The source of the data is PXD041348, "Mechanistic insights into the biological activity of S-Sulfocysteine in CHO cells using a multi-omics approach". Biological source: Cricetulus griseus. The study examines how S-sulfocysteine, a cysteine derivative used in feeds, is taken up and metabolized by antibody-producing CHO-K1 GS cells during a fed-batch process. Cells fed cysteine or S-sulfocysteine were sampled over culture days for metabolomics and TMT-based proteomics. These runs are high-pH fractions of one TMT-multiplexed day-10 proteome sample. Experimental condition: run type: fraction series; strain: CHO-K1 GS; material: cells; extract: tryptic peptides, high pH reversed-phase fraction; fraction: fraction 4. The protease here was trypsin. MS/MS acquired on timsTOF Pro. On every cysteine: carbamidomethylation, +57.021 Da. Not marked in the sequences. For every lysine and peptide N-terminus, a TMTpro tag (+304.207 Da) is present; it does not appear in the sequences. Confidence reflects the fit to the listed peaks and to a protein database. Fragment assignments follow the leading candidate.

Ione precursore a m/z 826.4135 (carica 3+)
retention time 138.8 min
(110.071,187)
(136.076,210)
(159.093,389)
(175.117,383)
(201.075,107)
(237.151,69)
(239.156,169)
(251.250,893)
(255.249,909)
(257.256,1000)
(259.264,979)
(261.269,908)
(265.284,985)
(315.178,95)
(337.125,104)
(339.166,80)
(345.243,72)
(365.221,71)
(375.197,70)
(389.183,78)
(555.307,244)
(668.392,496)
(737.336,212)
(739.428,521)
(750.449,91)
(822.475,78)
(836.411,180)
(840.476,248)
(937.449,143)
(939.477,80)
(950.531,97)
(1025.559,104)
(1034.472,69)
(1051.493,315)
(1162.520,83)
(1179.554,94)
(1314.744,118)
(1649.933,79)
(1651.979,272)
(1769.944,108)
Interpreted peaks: b(4)+ at 739.428; b(3)+ at 668.392; immonium W at 159.093; y(1)+ at 175.117; y(8)+ at 1051.493; b(5)+ at 840.476; b(2)+ at 555.307; y(5)+ at 737.336; immonium Y at 136.076; y(6)+ at 836.411; y(7)+ at 937.449; b(7)+ at 1025.559; b(6)-H2O+ at 950.531; y(9)+ at 1179.554; y(9)-NH3+ at 1162.520; b(5)-H2O+ at 822.475; y(8)-NH3+ at 1034.472
ID: SYIATQGCLQNTVNDFWR, probability 99%
Modifications: only the fixed ones | Elemental formula: C103[13C]7H166N28[15N]2O33S | Precursor mass error: +2.3 ppm | Cleavages seen: 11 of 17 | Observed mass: 2476.219 Da | Residues the ladder does not order: S1-Y2, Q6-G7, C8-L9, N14-W17